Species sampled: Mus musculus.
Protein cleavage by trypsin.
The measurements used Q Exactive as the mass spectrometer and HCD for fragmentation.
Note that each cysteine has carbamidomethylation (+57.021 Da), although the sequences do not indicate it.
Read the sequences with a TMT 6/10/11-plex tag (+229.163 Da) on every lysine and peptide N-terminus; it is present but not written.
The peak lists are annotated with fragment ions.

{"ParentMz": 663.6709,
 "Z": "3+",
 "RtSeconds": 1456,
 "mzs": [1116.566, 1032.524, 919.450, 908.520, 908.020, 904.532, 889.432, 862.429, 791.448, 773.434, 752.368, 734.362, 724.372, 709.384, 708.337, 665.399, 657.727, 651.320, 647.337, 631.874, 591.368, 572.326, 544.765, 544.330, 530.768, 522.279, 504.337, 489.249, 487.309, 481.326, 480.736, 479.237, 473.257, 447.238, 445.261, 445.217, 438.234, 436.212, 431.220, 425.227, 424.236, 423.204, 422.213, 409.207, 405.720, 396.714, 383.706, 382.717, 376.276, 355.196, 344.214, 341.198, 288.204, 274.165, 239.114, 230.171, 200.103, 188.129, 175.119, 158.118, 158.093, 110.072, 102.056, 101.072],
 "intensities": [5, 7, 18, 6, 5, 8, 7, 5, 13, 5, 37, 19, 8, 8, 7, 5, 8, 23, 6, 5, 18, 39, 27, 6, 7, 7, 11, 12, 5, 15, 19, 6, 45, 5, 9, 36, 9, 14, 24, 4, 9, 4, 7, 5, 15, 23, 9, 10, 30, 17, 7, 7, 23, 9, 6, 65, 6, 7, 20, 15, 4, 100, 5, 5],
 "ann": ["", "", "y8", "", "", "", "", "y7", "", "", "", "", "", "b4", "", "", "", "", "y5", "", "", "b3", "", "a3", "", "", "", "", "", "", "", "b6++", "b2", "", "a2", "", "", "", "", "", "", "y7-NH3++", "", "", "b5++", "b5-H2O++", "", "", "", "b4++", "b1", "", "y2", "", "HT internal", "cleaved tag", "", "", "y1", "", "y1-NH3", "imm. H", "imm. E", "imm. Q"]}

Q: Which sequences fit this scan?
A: NEVHTM[+15.9949]LGQSTEEIR [confident, 99%]